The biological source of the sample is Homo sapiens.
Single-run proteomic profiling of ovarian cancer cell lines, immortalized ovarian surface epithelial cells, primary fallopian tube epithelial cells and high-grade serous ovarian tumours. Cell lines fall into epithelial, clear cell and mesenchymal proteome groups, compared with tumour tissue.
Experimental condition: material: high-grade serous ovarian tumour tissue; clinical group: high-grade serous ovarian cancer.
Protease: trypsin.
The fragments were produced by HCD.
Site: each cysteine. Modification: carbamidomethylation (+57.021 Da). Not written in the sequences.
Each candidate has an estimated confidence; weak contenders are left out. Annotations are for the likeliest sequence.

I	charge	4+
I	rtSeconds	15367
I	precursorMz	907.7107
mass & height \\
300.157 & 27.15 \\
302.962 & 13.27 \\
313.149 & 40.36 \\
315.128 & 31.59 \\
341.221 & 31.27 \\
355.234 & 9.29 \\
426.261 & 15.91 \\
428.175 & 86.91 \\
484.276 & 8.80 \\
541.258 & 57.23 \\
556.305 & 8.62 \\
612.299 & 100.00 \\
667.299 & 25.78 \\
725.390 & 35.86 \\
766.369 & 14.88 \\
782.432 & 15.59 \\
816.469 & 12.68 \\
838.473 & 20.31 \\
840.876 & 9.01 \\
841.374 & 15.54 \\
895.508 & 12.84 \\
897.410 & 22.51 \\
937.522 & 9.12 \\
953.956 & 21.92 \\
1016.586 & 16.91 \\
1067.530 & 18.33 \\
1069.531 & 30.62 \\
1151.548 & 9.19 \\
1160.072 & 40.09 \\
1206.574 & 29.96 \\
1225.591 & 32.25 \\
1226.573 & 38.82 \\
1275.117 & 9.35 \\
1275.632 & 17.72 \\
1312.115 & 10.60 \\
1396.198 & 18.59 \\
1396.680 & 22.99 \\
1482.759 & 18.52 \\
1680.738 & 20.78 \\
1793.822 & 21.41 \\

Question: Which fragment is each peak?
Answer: 667.299 -> y5, 766.369 -> y6 +V, 1069.531 -> y9 +GFV, 1206.574 -> y10 +H, 1680.738 -> y14, 840.876 -> y14 2+, 1793.822 -> y15 +L, 897.410 -> y15 2+, 953.956 -> y16 2+ +I, 1067.530 -> y18 2+ +NL, 1160.072 -> y20 2+ +GQ, 1225.591 -> y21 2+ +M, 1275.117 -> y22 2+ +V, 313.149 -> b3 +(+42.01)-AQA, 428.175 -> b4 +D, 541.258 -> b5 +I, 612.299 -> b6 +A, 725.390 -> b7 +L, 838.473 -> b8 +I, 1151.548 -> y20-NH3 2+, 300.157 -> int. ADI, 315.128 -> int. QAD, 341.221 -> int. NLI, 355.234 -> int. ALIG, 841.374 -> y14 2+ isotope

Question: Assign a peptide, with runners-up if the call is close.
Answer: (+42.01)-AQADIALIGLAVMGQNLILNMNDHGFVVCAFNR (0.99)

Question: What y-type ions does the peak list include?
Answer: y5, y6, y9, y10, y14, y15, y16, y18, y20, y21 and y22.

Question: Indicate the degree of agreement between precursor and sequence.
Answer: Since the calculated m/z is 907.7113, the error works out to -0.6 ppm.